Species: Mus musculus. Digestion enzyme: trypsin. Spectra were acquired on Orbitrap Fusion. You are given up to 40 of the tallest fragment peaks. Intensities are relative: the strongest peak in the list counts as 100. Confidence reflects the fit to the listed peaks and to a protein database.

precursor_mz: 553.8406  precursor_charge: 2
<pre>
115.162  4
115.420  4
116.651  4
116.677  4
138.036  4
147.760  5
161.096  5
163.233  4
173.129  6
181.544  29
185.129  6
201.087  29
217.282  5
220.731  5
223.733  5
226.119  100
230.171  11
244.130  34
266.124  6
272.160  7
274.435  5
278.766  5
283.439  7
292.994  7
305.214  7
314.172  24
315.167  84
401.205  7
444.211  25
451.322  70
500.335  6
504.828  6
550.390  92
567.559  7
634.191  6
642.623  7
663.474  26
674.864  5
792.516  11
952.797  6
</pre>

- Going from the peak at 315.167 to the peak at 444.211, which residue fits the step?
  For a gap of 129.044, the match is glutamate (E), with residue mass 129.043.

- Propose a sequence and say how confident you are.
  ATAAEVLK(+304.21) - probable, 85%; alternatively ATAAELVK(+304.21) - unlikely, 5%
Two adjacent residues could be the other way round.

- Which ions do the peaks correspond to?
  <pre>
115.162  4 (?)
115.420  4 (?)
116.651  4 (?)
116.677  4 (?)
138.036  4 (?)
147.760  5 (?)
161.096  5 (?)
163.233  4 (?)
173.129  6 (?)
181.544  29 (?)
185.129  6 (?)
201.087  29 (internal-AE)
217.282  5 (?)
220.731  5 (?)
223.733  5 (?)
226.119  100 (b3-H2O)
230.171  11 (?)
244.130  34 (b3)
266.124  6 (?)
272.160  7 (?)
274.435  5 (?)
278.766  5 (?)
283.439  7 (?)
292.994  7 (?)
305.214  7 (tag ion)
314.172  24 (?)
315.167  84 (b4)
401.205  7 (?)
444.211  25 (b5)
451.322  70 (y1)
500.335  6 (?)
504.828  6 (?)
550.390  92 (?)
567.559  7 (?)
634.191  6 (?)
642.623  7 (?)
663.474  26 (y3)
674.864  5 (?)
792.516  11 (y4)
952.797  6 (?)
</pre>

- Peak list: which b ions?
  b3, b4 and b5.

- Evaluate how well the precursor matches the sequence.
  Using the theoretical m/z of 553.8407, one obtains an error of -0.1 ppm.

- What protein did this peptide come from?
  Sickle tail protein (Skt, A2AQ25), residues 843 to 850 (other genes whose proteins hold it: 1).